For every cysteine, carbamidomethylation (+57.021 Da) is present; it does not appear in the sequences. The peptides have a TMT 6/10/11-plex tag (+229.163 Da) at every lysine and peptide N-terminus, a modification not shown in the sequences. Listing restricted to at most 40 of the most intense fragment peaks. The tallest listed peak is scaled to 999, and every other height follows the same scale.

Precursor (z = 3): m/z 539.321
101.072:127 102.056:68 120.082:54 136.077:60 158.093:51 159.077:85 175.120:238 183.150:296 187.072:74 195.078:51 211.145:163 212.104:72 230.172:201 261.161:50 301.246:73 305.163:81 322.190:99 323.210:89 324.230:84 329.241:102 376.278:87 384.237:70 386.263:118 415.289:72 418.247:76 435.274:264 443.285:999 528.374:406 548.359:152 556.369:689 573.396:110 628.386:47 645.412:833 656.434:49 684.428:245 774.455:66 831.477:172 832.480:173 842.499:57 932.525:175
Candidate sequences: {"VGGIQTGEPILFR": "almost certain"}
Modifications: only the fixed ones
Monoisotopic mass: 1614.9296 Da
Backbone bonds with an ion: 12 of 12
From protein: inorganic diphosphatase (Dhaf_1515, B8FP42)
Protein positions: 335-347
Measured neutral mass: 1614.941 Da
Peaks accounted for:
  175.120 y1 +R
  322.190 y2 +F
  435.274 y3 +L
  548.359 y4 +I
  645.412 y5 +P
  323.210 y5²⁺
  774.455 y6 +E
  831.477 y7 +G
  932.525 y8 +T
  329.241 b1 +V
  386.263 b2 +G
  443.285 b3 +G
  556.369 b4 +I
  684.428 b5 +Q
  842.499 b7 +TG
  158.093 y1-NH3
  305.163 y2-NH3
  418.247 y3-NH3
  628.386 y5-NH3
  301.246 a1
  415.289 a3
  528.374 a4
  656.434 a5
  159.077 int TG
  183.150 int PI-CO
  187.072 int GE
  211.145 int PI
  261.161 int LF
  324.230 int PIL
  101.072 Q immonium
  102.056 E immonium
  120.082 F immonium
  230.172 cleaved tag
  832.480 y7 13C

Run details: The sample analysed here came from Desulfitobacterium hafniense DCB-2. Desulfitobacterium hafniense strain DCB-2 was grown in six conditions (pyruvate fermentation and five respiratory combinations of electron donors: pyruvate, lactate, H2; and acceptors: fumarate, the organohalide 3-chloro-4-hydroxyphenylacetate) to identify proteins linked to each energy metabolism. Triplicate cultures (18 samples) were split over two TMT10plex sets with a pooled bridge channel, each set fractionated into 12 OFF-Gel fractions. The sample: strain: DCB-2; material: cells; extract: OFF-Gel peptide fraction; fraction: 07. enzyme=trypsin. Acquired on Orbitrap Fusion Lumos with HCD.